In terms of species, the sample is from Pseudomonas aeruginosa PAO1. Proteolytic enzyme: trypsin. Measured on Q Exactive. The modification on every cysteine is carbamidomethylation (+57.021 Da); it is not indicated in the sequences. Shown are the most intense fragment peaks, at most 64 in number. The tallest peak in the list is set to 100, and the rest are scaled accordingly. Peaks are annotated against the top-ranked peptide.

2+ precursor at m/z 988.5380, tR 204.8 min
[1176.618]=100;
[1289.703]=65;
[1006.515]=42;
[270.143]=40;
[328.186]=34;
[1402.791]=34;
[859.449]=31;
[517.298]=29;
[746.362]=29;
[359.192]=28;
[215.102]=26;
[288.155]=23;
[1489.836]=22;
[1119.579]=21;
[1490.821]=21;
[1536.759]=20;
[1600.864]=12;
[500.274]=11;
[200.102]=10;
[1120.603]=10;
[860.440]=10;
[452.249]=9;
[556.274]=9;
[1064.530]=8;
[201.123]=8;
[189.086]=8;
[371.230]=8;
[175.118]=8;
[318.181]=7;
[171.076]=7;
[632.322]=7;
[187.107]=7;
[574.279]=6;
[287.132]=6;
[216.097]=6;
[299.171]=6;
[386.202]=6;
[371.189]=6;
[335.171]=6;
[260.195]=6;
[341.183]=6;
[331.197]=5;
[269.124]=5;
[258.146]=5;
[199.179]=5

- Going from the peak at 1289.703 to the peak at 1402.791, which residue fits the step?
  The residue mass of leucine or isoleucine (L/I) is 113.084, which matches the gap of 113.088.

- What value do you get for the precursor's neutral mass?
  1975.061 Da; that is (m/z − 1.00728) times 2.

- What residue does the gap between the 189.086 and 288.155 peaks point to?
  Peak-to-peak difference 99.069; matches valine (V), residue mass 99.068.

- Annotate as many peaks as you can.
    260.20 y2 +LK
  517.30 y4 +QE
  632.32 y5 +D
  746.36 y6 +N
  859.45 y7 +L
  1006.52 y8 +F
  1176.62 y10 +GL
  1289.70 y11 +I
  1402.79 y12 +L
  1489.84 y13 +S
  189.09 b2 +TS
  288.16 b3 +V
  359.19 b4 +A
  574.28 b6 +QS
  371.23 y3-H2O
  500.27 y4-NH3
  1600.86 y14-NH3
  171.08 b2-H2O
  270.14 b3-H2O
  341.18 b4-H2O
  556.27 b6-H2O
  331.20 a4
  187.11 SV internal
  200.10 AQ internal
  201.12 SL internal
  216.10 QS internal
  269.12 AQS-H2O internal
  287.13 AQS internal
  299.17 VAQ internal
  318.18 GLF internal
  371.19 QEL internal
  386.20 SVAQ internal

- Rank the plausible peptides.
  - TSVAQSLIGLFLNDQELK (near certain, 99%)

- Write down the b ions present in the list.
  b2, b3, b4 and b6.

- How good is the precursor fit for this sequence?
  A theoretical m/z of 988.5386 puts the error at -0.6 ppm.

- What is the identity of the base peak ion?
  m/z 1176.618 is identified as y10, representing the last 10 residues (GLFLNDQELK), charge 1+.

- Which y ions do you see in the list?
  y2, y4, y5, y6, y7, y8, y10, y11, y12 and y13.